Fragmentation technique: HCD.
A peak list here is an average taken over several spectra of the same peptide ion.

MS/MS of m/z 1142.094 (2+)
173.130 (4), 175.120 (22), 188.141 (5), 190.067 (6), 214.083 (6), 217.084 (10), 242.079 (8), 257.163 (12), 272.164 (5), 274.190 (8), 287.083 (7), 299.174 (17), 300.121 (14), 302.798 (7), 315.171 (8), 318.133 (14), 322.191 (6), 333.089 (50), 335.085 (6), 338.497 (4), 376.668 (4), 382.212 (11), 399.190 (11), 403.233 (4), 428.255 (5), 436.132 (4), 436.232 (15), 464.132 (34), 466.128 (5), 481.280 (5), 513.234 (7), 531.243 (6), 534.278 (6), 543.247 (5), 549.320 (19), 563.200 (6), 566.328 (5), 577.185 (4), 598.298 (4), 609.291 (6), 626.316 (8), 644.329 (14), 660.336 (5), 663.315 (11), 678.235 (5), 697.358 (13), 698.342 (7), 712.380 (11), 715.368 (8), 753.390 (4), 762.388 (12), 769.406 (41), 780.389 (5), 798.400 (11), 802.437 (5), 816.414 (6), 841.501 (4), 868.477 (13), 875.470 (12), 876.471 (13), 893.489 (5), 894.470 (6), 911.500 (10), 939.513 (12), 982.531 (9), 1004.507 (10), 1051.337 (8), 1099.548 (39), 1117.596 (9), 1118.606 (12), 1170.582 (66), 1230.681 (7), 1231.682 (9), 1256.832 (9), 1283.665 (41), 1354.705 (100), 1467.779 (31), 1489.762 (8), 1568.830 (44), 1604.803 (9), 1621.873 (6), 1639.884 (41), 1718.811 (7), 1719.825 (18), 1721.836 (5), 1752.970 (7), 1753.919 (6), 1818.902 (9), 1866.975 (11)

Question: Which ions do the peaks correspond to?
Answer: 175.120 (y1); 322.191 (y2); 436.232 (y3); 549.320 (y4); 712.380 (y5); 769.406 (y6); 868.477 (y7); 939.513 (y8); 1099.548 (y9); 1170.582 (y10); 1283.665 (y11); 1354.705 (y12); 1467.779 (y13); 1568.830 (y14); 1639.884 (y15); 1752.970 (y16); 1866.975 (y17); 217.084 (b2); 318.133 (b3); 531.243 (b5); 644.329 (b6); 715.368 (b7); 816.414 (b8); 1621.873 (y15-H2O); 300.121 (b3-H2O); 399.190 (b4-H2O); 513.234 (b5-H2O); 626.316 (b6-H2O); 697.358 (b7-H2O); 698.342 (b7-NH3); 798.400 (b8-H2O); 911.500 (b9-H2O); 982.531 (b10-H2O); 299.174 (NLA internal); 315.171 (TVN internal); 428.255 (TVNL internal)

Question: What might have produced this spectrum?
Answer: TDTVNLATIAIAC(cam)AVGYLNFR
Match confidence: high

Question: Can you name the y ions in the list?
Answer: y1, y2, y3, y4, y5, y6, y7, y8, y9, y10, y11, y12, y13, y14, y15, y16 and y17.

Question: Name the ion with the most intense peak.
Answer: Ion y12 is the peak at m/z 1354.705: the last 12 residues (AIACAVGYLNFR), charge 1+.

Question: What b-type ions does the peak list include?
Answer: b2, b3, b5, b6, b7 and b8.